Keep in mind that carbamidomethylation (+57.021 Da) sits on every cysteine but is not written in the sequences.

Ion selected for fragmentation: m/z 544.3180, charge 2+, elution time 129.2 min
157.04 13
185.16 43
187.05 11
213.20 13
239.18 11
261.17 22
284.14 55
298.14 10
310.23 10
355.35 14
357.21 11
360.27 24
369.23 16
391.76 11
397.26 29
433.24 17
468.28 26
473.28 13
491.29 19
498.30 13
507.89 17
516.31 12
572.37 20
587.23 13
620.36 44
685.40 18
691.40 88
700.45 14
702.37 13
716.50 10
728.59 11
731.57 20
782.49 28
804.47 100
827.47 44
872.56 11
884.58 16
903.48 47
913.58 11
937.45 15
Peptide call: ALVIAEMVGGK [99%]
Mass error: +9.9 ppm | Bond coverage: 8 of 10 | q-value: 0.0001 | Neutral mass: 1086.621 Da | Order taken from the database: A1-L2, G10-K11
Fragment assignments: 185.16 (b2+), 261.17 (y3+), 284.14 (b3+), 360.27 (y4+), 369.23 (a4+), 397.26 (b4+), 468.28 (b5+), 491.29 (y5+), 620.36 (y6+), 691.40 (y7+), 700.45 (a7+), 804.47 (y8+), 827.47 (b8+), 884.58 (b9+), 903.48 (y9+), 913.58 (a10+)

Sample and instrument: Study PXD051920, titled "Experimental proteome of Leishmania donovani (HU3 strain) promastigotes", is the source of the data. organism=Leishmania donovani. Digested with trypsin. Recorded on LTQ Orbitrap Velos. Expect fragment mass errors of up to 0.5 m/z.